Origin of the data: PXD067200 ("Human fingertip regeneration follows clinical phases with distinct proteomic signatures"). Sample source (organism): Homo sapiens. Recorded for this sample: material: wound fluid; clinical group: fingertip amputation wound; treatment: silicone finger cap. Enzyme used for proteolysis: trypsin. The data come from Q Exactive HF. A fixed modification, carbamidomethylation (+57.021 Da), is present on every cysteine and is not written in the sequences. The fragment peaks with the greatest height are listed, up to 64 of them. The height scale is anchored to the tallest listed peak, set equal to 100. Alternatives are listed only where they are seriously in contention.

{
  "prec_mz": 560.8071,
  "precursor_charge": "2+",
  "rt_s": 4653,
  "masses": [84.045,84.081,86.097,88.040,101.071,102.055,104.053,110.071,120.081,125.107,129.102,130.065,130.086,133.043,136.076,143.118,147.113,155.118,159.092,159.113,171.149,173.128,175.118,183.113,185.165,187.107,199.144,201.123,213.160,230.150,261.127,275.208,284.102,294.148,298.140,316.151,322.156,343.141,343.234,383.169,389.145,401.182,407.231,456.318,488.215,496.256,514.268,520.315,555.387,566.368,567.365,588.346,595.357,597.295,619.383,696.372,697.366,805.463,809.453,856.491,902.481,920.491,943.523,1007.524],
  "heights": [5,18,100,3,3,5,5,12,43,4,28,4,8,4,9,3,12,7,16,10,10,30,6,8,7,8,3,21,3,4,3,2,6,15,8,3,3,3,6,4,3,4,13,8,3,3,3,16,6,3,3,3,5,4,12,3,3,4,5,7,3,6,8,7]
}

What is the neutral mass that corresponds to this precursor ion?
It is 1119.600 Da, since (m/z − 1.00728) × 2 gives that value.

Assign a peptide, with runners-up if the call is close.
LSS[+27.9949]WVLLM[+15.9949]K
ID confidence: 0.90

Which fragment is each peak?
147.113 y1+ +K | 294.148 y2+ +M[+15.9949] | 407.231 y3+ +L | 520.315 y4+ +L | 619.383 y5+ +V | 805.463 y6+ +W | 920.491 y7+ +S[+27.9949] | 1007.524 y8+ +S | 201.123 b2+ +LS | 316.151 b3+ +S[+27.9949] | 129.102 y1-H2O+ | 130.086 y1-NH3+ | 230.150 y2-CH4SO+ | 343.234 y3-CH4SO+ | 456.318 y4-CH4SO+ | 555.387 y5-CH4SO+ | 856.491 y7-CH4SO+ | 902.481 y7-H2O+ | 943.523 y8-CH4SO+ | 183.113 b2-H2O+ | 298.140 b3-H2O+ | 696.372 b6-H2O+ | 809.453 b7-H2O+ | 173.128 a2+ | 185.165 internal-VL-CO | 213.160 internal-VL | 261.127 internal-LM[+15.9949] | 383.169 internal-S[+27.9949]WV-H2O | 389.145 internal-SS[+27.9949]W | 401.182 internal-S[+27.9949]WV | 488.215 internal-SS[+27.9949]WV | 514.268 internal-S[+27.9949]WVL | 84.081 K-NH3 immonium | 86.097 L/I immonium | 104.053 M immonium | 159.092 W immonium

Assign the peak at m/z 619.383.
That's y5+ at m/z 619.383, in other words the last 5 residues (VLLMK), charge 1+.